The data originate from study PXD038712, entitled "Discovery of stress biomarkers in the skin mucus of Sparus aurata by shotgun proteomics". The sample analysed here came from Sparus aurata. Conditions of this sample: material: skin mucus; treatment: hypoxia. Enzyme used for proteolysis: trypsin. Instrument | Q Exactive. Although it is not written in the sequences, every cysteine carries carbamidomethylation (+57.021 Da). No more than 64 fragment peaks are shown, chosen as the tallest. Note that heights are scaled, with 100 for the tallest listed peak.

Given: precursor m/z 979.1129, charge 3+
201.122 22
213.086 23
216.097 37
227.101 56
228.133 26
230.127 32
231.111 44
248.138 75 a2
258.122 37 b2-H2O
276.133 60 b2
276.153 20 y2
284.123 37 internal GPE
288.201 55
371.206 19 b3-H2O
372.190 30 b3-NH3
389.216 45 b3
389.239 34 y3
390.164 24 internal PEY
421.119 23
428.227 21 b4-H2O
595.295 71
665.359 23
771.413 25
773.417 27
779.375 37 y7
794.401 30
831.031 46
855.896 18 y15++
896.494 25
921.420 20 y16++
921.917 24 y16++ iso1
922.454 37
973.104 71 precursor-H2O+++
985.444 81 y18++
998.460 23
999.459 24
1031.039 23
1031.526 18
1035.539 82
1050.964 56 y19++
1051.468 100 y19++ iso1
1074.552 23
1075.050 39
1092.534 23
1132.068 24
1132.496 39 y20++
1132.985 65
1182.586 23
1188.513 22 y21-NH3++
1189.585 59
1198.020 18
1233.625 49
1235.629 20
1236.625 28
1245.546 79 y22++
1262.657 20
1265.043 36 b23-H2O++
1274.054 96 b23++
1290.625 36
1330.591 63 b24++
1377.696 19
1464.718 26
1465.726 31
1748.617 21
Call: QFLGPEYMGAMASLRQCTDSTSDLEK [strong]
Elemental formula: C123H195N33O44S3 | Theoretical neutral mass: 2934.3198 Da | Share of listed intensity explained: 47% | Bond coverage: 11 of 25 | Order not fixed by the main ion series: Q1-F2, P5-E6, G9-A10, A12-D19, S20-D23, E25-K26